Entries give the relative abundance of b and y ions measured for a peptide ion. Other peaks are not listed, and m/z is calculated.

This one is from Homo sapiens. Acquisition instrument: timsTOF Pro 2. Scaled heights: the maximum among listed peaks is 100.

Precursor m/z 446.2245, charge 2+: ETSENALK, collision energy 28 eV
331.23, int 27 (y3+);
445.28, int 97 (y4+);
574.32, int 24 (y5+);
661.35, int 100 (y6+);
762.40, int 20 (y7+)

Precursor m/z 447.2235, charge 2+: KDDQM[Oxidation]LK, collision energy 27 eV
359.16, int 70 (b3+);
407.23, int 41 (y3+);
487.21, int 20 (b4+);
535.29, int 18 (y4+);
634.25, int 100 (b5+);
650.32, int 41 (y5+);
747.33, int 71 (b6+);
765.34, int 39 (y6+)

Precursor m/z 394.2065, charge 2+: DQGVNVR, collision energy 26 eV
244.09, int 2 (b2+);
274.19, int 9 (y2+);
301.11, int 6 (b3+);
388.23, int 23 (y3+);
487.30, int 16 (y4+);
544.32, int 100 (y5+);
672.38, int 2 (y6+)

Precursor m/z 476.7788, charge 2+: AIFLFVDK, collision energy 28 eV
262.14, int 19 (y2+);
332.20, int 17 (b3+);
361.21, int 57 (y3+);
508.28, int 81 (y4+);
621.36, int 100 (y5+);
768.43, int 66 (y6+)

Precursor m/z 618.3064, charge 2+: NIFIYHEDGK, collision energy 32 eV
228.13, int 100 (b2+);
319.16, int 69 (y3+);
448.20, int 75 (y4+);
585.26, int 33 (y5+);
748.33, int 54 (y6+);
861.41, int 63 (y7+);
1008.48, int 69 (y8+)

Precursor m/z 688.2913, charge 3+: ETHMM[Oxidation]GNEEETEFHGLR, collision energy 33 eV
315.18, int 80 (y5++);
345.22, int 75 (y3+);
368.16, int 100 (b3+);
430.22, int 67 (y7++);
473.67, int 52 (b8++);
482.28, int 88 (y4+);
494.75, int 80 (y8++);
499.20, int 46 (b4+);
538.19, int 43 (b9++);
559.27, int 51 (y9++);
629.35, int 99 (y5+);
646.23, int 15 (b5+);
653.24, int 15 (b11++);
703.25, int 12 (b6+);
709.32, int 65 (y12++);
717.76, int 48 (b12++);
758.39, int 53 (y6+);
782.84, int 81 (y13++);
817.30, int 47 (b7+);
848.36, int 27 (y14++);
859.44, int 89 (y7+);
859.82, int 63 (b14++);
916.89, int 12 (y15++);
946.34, int 35 (b8+);
988.48, int 33 (y8+);
1075.38, int 14 (b9+)